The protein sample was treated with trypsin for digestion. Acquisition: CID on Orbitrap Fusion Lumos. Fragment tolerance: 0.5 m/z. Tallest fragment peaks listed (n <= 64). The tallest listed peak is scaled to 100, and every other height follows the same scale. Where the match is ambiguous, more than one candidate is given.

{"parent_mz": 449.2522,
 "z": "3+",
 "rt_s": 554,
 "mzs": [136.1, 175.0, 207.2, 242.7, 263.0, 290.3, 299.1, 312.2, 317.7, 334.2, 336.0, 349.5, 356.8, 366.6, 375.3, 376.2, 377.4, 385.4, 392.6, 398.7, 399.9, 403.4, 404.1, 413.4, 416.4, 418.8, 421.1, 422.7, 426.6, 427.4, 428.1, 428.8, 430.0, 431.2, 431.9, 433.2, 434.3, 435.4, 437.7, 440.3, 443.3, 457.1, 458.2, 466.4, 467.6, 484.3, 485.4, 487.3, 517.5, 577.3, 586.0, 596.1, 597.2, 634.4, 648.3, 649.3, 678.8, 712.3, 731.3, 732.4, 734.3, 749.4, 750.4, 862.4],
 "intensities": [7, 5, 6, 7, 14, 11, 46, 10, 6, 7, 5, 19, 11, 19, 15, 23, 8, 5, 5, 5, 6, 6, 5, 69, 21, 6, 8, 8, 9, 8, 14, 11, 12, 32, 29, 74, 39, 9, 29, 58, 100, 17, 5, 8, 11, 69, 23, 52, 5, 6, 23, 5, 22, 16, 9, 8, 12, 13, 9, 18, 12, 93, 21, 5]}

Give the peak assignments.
[(175.0, "y1"), (312.2, "y2"), (413.4, "y3"), (207.2, "y3^2"), (484.3, "y4"), (242.7, "y4^2"), (597.2, "y5"), (299.1, "y5^2"), (712.3, "y6"), (356.8, "y6^2"), (416.4, "b2"), (487.3, "b3"), (634.4, "b4"), (749.4, "b5"), (375.3, "b5^2"), (862.4, "b6"), (431.9, "b6^2"), (467.6, "b7^2"), (422.7, "b6-18^2"), (443.3, "precursor-18^3"), (485.4, "y4 13C"), (750.4, "b5 13C")]

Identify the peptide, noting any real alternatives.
{"(tmt)-SVAFDLATHR": "confident"}

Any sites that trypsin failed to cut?
No site was missed.

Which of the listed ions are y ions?
y1, y2, y3, y4, y5 and y6.

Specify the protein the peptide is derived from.
Methylmalonyl-CoA mutase, mitochondrial (Mmut, P16332), residues 133 to 142.